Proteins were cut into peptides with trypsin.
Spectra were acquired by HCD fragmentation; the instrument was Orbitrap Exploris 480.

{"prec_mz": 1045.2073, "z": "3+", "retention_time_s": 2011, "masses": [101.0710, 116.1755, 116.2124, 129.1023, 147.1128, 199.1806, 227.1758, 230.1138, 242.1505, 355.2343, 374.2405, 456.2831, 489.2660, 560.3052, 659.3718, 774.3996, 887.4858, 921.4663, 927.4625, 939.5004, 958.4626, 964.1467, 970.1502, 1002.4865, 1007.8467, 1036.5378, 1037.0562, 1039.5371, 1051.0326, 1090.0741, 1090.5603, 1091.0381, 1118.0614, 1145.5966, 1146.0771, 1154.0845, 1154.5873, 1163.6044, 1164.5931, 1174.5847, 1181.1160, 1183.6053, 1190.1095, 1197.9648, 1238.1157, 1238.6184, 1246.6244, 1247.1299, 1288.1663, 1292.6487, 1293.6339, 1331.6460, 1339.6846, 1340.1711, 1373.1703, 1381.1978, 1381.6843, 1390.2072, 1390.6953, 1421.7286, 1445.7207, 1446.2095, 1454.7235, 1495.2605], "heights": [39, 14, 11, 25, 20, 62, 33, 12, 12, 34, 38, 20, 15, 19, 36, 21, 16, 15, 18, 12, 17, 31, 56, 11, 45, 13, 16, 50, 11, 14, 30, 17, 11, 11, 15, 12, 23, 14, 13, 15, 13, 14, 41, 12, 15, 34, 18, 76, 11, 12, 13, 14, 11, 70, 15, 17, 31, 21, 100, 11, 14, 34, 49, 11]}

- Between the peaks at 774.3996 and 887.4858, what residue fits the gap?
  A gap of 113.0862 fits leucine or isoleucine (L/I), residue mass 113.0841.

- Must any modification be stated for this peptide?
  Negative.

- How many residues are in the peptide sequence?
  A total of 26 residues.

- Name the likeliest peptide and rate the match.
  ILQTWNAQSWNKKDKEEFLDVADNLK
Est. probability: 99%

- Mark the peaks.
  - 147.1128: y1 +K
- 374.2405: y3 +NL
- 489.2660: y4 +D
- 560.3052: y5 +A
- 659.3718: y6 +V
- 774.3996: y7 +D
- 887.4858: y8 +L
- 1163.6044: y10 +EF
- 1292.6487: y11 +E
- 1154.0845: y19 2+
- 1246.6244: y21 2+ +NA
- 227.1758: b2 +IL
- 355.2343: b3 +Q
- 456.2831: b4 +T
- 1238.1157: b20 2+
- 129.1023: y1-H2O
- 1145.5966: y10-H2O
- 1381.1978: y23-H2O 2+
- 1381.6843: y23-NH3 2+
- 1445.7207: y24-NH3 2+
- 199.1806: a2
- 1039.5371: precursor-NH3 3+
- 101.0710: imm(Q)
- 1154.5873: y19 2+ 13C
- 1238.6184: b20 2+ 13C

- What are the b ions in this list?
  b2, b3, b4 and b20.

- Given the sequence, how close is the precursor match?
  The calculated m/z equals 1045.2033; accordingly, the error equals +3.8 ppm.